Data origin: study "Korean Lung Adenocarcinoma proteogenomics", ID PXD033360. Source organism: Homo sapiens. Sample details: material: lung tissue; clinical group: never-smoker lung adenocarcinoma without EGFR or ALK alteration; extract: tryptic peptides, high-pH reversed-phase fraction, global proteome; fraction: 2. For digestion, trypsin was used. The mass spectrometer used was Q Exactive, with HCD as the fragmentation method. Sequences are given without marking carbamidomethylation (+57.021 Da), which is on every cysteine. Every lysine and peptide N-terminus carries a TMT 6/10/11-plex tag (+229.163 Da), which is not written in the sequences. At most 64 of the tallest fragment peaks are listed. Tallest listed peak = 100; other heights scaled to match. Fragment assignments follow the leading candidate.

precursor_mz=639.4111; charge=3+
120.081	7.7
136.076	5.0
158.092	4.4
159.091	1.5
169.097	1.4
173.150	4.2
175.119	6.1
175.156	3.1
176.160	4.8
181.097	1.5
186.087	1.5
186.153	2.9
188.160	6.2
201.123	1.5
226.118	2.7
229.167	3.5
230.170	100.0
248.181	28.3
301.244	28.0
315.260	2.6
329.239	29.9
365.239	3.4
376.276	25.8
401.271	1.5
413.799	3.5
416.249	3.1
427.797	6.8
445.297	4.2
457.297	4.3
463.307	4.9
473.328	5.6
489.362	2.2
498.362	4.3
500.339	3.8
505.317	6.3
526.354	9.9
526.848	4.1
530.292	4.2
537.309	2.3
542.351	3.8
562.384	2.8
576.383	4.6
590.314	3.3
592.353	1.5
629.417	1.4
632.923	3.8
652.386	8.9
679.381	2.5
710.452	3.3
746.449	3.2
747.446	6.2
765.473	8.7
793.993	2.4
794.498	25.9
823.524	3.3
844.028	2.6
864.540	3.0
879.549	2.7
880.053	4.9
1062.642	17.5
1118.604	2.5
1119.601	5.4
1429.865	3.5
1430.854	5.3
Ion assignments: 120.081 is imm(F), 230.170 is tag ion, 301.244 is a1, 329.239 is b1, 376.276 is y1, 427.797 is b4²⁺, 505.317 is y2, 526.354 is internal PAK, 526.848 is b6²⁺, 576.383 is b7²⁺, 632.923 is b8²⁺, 652.386 is y3, 710.452 is y8²⁺, 765.473 is y4, 794.498 is y10²⁺, 823.524 is internal PAKPTV, 864.540 is y5, 1062.642 is y7
Candidate: VPAKPTVLFEK
Confidence: firm, 99%
Calculated mass: 1915.2115 Da
Intensity explained: 62%
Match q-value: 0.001
Taxon: Homo sapiens
Peptide ends: one end was not made by the enzyme